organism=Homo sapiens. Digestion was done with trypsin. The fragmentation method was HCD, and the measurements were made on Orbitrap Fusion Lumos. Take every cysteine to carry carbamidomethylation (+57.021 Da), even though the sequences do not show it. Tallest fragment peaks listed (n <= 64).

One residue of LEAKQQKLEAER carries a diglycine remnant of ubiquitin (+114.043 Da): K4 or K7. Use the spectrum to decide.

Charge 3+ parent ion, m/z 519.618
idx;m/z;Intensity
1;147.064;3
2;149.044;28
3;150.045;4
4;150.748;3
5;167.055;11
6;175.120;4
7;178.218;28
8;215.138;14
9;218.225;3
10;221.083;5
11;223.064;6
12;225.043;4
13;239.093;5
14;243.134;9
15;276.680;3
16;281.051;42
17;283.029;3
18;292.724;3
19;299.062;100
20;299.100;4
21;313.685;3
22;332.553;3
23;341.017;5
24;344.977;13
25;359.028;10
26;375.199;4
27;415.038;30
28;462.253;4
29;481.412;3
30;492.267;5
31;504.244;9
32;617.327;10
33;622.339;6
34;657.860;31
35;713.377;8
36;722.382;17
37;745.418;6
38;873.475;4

On the basis of y6 at 745.418 and y7 at 873.475, the site that fits is K4, not K7. With the modification at K4, the peptide reads LEAK[GG]QQKLEAER.

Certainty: very strong
Explained peaks:
* 657.860 = y10(2+)
* 722.382 = y11(2+)
* 215.138 = a2
* 617.327 = y5
* 243.134 = b2
* 504.244 = y4
* 713.377 = y11-H2O(2+)
* 745.418 = y6
* 622.339 = y9(2+)
* 492.267 = y8-H2O(2+)
* 175.120 = y1
* 462.253 = b7-NH3(2+)
* 375.199 = y3
* 873.475 = y7